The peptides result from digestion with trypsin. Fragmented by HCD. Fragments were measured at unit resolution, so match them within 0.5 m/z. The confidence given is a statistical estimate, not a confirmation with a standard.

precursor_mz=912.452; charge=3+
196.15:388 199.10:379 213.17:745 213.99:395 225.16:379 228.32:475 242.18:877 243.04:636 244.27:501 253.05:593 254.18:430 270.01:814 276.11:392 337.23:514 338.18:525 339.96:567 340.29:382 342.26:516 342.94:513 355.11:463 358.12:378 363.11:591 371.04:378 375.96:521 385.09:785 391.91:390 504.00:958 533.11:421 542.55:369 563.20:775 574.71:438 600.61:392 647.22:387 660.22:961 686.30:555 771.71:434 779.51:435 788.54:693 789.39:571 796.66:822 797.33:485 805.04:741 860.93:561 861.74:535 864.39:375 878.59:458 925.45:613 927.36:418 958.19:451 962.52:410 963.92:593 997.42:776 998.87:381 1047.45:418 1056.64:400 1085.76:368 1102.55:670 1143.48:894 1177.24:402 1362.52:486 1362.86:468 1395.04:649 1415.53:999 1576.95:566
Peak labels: 270.01: b2; 276.11: y2; 363.11: y3; 385.09: b3; 563.20: y5; 660.22: b5; 789.39: y7; 860.93: y16^2+ or b15-H2O^2+; 925.45: y17^2+; 997.42: y9; 1102.55: y20^2+; 1143.48: b20^2+; 1362.52: y12
ID: (+57.02)-DPDFQILEDGSVYTTHAILLSSEK
Estimated probability: 0.60
Runners-up: DPD(+57.02)FQILEDGSVYTTHAILLSSEK [0.10]; D(+57.02)PDFQILEDGSVYTTHAILLSSEK [0.10]
The peaks do not settle the modification site.